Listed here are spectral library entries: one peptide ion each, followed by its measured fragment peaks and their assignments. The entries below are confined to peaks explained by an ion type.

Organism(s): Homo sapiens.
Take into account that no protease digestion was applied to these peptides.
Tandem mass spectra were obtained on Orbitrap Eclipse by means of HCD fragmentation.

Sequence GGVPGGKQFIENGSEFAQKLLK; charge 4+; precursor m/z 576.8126
Peak: 120.0797 / 16 "immonium F"
Peak: 129.1011 / 12 "y_1-H2O"
Peak: 130.0853 / 5 "y_1-NH3"
Peak: 147.1116 / 10 "y_1"
Peak: 186.1221 / 3 "a_3"
Peak: 212.1032 / 2 "PGG internal"
Peak: 214.1178 / 12 "b_3"
Peak: 260.1956 / 7 "y_2"
Peak: 276.1345 / 3 "QF internal"
Peak: 340.1985 / 6 "PGGK internal"
Peak: 355.2705 / 2 "y_3-H2O"
Peak: 373.2820 / 5 "y_3"
Peak: 424.2743 / 7 "y_7²⁺"
Peak: 468.2591 / 4 "PGGKQ internal"
Peak: 488.7962 / 2 "y_8²⁺"
Peak: 501.3764 / 5 "y_4"
Peak: 523.5385 / 79 "y_19⁴⁺"
Peak: 523.7886 / 99 "y_9-NH3²⁺"
Peak: 560.8230 / 6 "y_10²⁺"
Peak: 609.3400 / 3 "y_11-NH3²⁺"
Peak: 615.3234 / 7 "PGGKQF internal"
Peak: 617.8457 / 9 "y_11²⁺"
Peak: 629.4346 / 6 "y_5"
Peak: 665.3667 / 9 "y_18³⁺"
Peak: 665.6962 / 12 "y_18³⁺+i"
Peak: 673.3596 / 6 "y_12-H2O²⁺"
Peak: 673.8519 / 5 "y_12-NH3²⁺"
Peak: 681.3599 / 2 "b_8"
Peak: 682.3660 / 16 "y_12²⁺"
Peak: 697.7161 / 100 "y_19³⁺"
Peak: 700.4682 / 14 "y_6"
Peak: 730.3893 / 2 "y_13-NH3²⁺"
Peak: 738.9105 / 3 "y_13²⁺"
Peak: 812.4420 / 5 "y_14²⁺"
Peak: 828.4384 / 3 "b_9"
Peak: 847.5411 / 14 "y_7"
Peak: 867.9532 / 2 "y_15-NH3²⁺"
Peak: 868.4626 / 3 "y_15-NH3²⁺+i"
Peak: 976.5812 / 9 "y_8"
Peak: 997.5337 / 5 "y_18²⁺"
Peak: 1063.6006 / 4 "y_9"
Peak: 1120.6371 / 6 "y_10"
Peak: 1234.6798 / 4 "y_11"
Peak: 1363.7284 / 3 "y_12"
Confidence: secure, 99%

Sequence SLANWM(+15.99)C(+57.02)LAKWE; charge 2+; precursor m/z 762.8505
Peak: 148.0597 / 4 "y_1"
Peak: 159.0908 / 61 "immonium W"
Peak: 173.1276 / 100 "a_2"
Peak: 186.0863 / 5 "AN internal"
Peak: 200.1386 / 13 "AK internal"
Peak: 201.1224 / 60 "b_2"
Peak: 246.1260 / 5 "C(+57.02)L-CO internal"
Peak: 254.1530 / 5 "b_3-H2O"
Peak: 272.1600 / 17 "b_3"
Peak: 274.1216 / 7 "C(+57.02)L internal"
Peak: 301.1289 / 7 "NW internal"
Peak: 308.0717 / 8 "M(+15.99)C(+57.02) internal"
Peak: 315.1799 / 4 "KW internal"
Peak: 334.1368 / 57 "y_2"
Peak: 345.1581 / 11 "C(+57.02)LA internal"
Peak: 372.1656 / 6 "ANW internal"
Peak: 386.2075 / 11 "b_4"
Peak: 421.1554 / 11 "M(+15.99)C(+57.02)L internal"
Peak: 462.2318 / 44 "y_3"
Peak: 473.2530 / 4 "C(+57.02)LAK internal"
Peak: 492.1913 / 8 "M(+15.99)C(+57.02)LA internal"
Peak: 519.1975 / 4 "ANWM(+15.99) internal"
Peak: 533.2681 / 22 "y_4"
Peak: 544.2809 / 4 "a_5"
Peak: 555.2526 / 9 "b_5-NH3"
Peak: 570.2465 / 5 "y_8²⁺"
Peak: 572.2765 / 7 "b_5"
Peak: 627.2788 / 3 "y_9²⁺"
Peak: 646.3488 / 6 "y_5"
Peak: 654.2936 / 5 "y_10-NH3²⁺"
Peak: 662.7842 / 4 "y_10²⁺"
Peak: 680.8230 / 5 "b_11-NH3²⁺"
Peak: 701.3065 / 4 "b_6-H2O"
Peak: 702.2866 / 9 "b_6-NH3"
Peak: 719.3116 / 5 "b_6"
Peak: 754.3398 / 12 "precursor-NH3²⁺"
Peak: 806.3714 / 26 "y_6"
Peak: 862.3285 / 6 "b_7-NH3"
Peak: 889.4135 / 5 "y_7-CH4SO"
Peak: 928.4257 / 4 "b_8-CH4SO"
Peak: 953.4095 / 24 "y_7"
Peak: 974.4053 / 5 "b_8-H2O"
Peak: 975.4002 / 11 "b_8-NH3"
Peak: 992.4230 / 10 "b_8"
Peak: 1045.4370 / 6 "b_9-H2O"
Peak: 1046.4254 / 17 "b_9-NH3"
Peak: 1063.4520 / 14 "b_9"
Peak: 1075.4889 / 5 "y_8-CH4SO"
Peak: 1139.4799 / 19 "y_8"
Peak: 1191.5393 / 8 "b_10"
Peak: 1253.5142 / 19 "y_9"
Confidence: secure, 99%

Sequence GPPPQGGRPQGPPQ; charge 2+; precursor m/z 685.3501
Peak: 127.0863 / 54 "a_2"
Peak: 130.0494 / 3 "y_1-NH3"
Peak: 147.0761 / 5 "y_1"
Peak: 155.0815 / 51 "b_2"
Peak: 195.1150 / 3 "PP internal"
Peak: 226.1208 / 6 "y_2-H2O"
Peak: 244.1295 / 8 "y_2"
Peak: 252.1349 / 14 "b_3"
Peak: 341.1828 / 9 "y_3"
Peak: 398.2027 / 5 "y_4"
Peak: 477.2432 / 3 "b_5"
Peak: 496.2626 / 4 "PQGGR internal"
Peak: 509.2387 / 6 "y_5-NH3"
Peak: 559.7924 / 11 "y_11²⁺"
Peak: 599.8098 / 6 "y_12-NH3²⁺"
Peak: 608.3189 / 67 "y_12²⁺"
Peak: 623.3154 / 9 "y_6"
Peak: 648.3345 / 5 "y_13-NH3²⁺"
Peak: 656.8459 / 6 "y_13²⁺"
Peak: 747.3848 / 4 "b_8"
Peak: 836.4436 / 7 "y_8"
Peak: 893.4651 / 18 "y_9"
Peak: 1004.5031 / 5 "y_10-NH3"
Peak: 1021.5193 / 12 "y_10"
Peak: 1029.5114 / 5 "b_11"
Peak: 1101.5450 / 8 "y_11-NH3"
Peak: 1118.5734 / 83 "y_11"
Peak: 1198.5983 / 7 "y_12-NH3"
Peak: 1215.6244 / 100 "y_12"
Confidence: secure, 99%